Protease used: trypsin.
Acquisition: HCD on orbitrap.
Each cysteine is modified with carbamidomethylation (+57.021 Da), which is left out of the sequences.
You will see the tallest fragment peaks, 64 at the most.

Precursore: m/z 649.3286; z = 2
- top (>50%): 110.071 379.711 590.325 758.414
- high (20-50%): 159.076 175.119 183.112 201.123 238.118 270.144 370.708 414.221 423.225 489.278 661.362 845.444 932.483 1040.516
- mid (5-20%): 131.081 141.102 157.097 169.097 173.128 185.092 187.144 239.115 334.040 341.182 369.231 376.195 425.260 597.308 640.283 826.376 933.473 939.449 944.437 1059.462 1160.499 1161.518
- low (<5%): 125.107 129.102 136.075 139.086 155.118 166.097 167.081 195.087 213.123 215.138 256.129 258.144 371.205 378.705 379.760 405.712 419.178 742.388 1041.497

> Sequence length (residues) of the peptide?
12 residues.

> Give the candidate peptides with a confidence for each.
SAVTLNDGDHIR
ID confidence: secure
Next best: none in contention

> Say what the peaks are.
110.071 immonium H, 131.081 a2, 159.076 b2, 175.119 y1, 258.144 b3, 341.182 b4-18, 425.260 y3, 597.308 y5, 826.376 y7, 1040.516 y9